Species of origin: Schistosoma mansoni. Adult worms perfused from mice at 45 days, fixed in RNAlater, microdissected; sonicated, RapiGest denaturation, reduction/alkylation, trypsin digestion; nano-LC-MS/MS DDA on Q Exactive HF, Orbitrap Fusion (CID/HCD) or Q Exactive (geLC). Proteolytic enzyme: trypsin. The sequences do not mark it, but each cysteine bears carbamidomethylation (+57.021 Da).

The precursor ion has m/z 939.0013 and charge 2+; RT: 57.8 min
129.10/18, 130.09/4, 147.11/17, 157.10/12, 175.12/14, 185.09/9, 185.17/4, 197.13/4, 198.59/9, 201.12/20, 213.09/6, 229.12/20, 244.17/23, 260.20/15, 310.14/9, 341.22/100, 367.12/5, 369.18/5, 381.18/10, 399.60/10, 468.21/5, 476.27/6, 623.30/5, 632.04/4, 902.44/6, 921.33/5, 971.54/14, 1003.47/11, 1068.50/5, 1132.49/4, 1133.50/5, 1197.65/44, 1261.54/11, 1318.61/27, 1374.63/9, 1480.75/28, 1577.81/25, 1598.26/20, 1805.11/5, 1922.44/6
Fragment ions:
  1197.65 y11
  1480.75 y14
  1577.81 y15
  129.10 y1-H2O
  147.11 y1
  260.20 y2
  971.54 y9
  381.18 internal PPDA
  310.14 internal PPD
  476.27 y4
  623.30 internal PEGPLE
  130.09 y1-NH3
  185.17 a2
Hits:
1) VLSPPDAPEGPLEVTDIK (confidence 90%)
Mods: none
Molecular formula: C84H137N19O29
Mass error: +2.7 ppm
Intensity explained: 36%
Measured neutral mass: 1875.988 Da
Order not shown by the fragments: V1-S3, P5-A7, P8-E9, G10-V14, T15-D16